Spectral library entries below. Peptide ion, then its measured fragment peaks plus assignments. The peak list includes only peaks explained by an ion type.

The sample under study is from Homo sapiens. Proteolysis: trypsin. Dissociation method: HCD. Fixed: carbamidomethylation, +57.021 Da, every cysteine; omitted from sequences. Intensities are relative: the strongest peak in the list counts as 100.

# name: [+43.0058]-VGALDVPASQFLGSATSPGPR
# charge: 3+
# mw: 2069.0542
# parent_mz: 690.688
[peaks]
200.102[53] b2, 243.145[12] a3, 256.128[6] internal-PAS, 271.139[74] b3, 357.176[27] internal-GALD,
384.185[12] internal-PASQ, 384.224[14] b4, 426.245[24] y4, 499.250[23] b5, 513.278[15] y5,
531.255[14] internal-PASQF, 598.318[8] b6, 614.324[29] y6, 644.338[11] internal-PASQFL, 685.360[17] y7,
727.870[13] y15-H2O 2+, 728.369[14] y15-NH3 2+, 736.876[44] y15 2+, 772.392[20] y8, 786.411[8] y16 2+,
811.407[5] y9-H2O, 829.414[100] y9, 942.497[32] y10, 1089.566[19] y11, 1217.628[5] y12,
1304.658[7] y13, 1472.749[14] y15
How sure: confident, 99%

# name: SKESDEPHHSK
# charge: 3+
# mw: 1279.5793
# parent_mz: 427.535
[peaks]
102.056[15] immonium E, 110.072[22] immonium H, 129.103[100] y1-H2O, 130.087[8] y1-NH3, 147.114[12] y1,
189.088[10] internal-ES-CO, 198.125[3] b2-H2O, 199.073[3] internal-ES-H2O, 216.135[13] b2, 217.084[6] internal-ES,
225.100[7] internal-HS, 234.146[11] y2, 235.120[8] internal-PH, 275.126[3] internal-HH, 303.164[18] y5 2+,
358.678[12] y6-H2O 2+, 371.206[11] y3, 398.523[3] y10 3+, 421.864[3] precursor-NH3 3+, 468.713[13] y8 2+,
508.267[3] y4, 515.226[7] b9-H2O 2+, 524.231[17] b9 2+, 533.238[12] y9 2+, 547.238[6] b5,
605.321[18] y5
How sure: confident, 99%

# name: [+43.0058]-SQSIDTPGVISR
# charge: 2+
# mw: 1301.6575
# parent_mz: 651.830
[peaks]
198.087[18] internal-QS-H2O, 216.097[15] internal-QS, 241.092[19] b2-H2O, 259.103[8] b2, 262.150[10] y2,
328.124[57] b3-H2O, 346.135[20] b3, 375.234[13] y3, 441.207[19] b4-H2O, 628.376[59] y6,
729.423[41] y7, 826.438[12] y8-H2O, 844.449[100] y8, 957.533[23] y9, 1026.558[6] y10-H2O,
1044.564[35] y10
How sure: probable, 90%

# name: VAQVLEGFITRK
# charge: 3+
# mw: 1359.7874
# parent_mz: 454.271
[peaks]
101.071[11] immonium Q, 102.055[5] immonium E, 120.081[100] immonium F, 129.102[21] y1-H2O, 130.086[5] y1-NH3,
143.118[22] a2, 147.113[9] y1, 171.113[12] b2, 185.165[12] internal-VL-CO, 200.103[23] internal-AQ,
200.138[13] internal-QV-CO, 213.160[5] internal-VL, 215.139[5] internal-IT, 228.134[5] internal-QV, 243.136[5] internal-LE,
299.172[13] b3, 404.263[9] y3, 517.345[10] y4, 587.338[5] y10-NH3 2+, 721.435[20] y6,
850.476[15] y7, 963.565[15] y8, 1062.634[6] y9
How sure: confident, 99%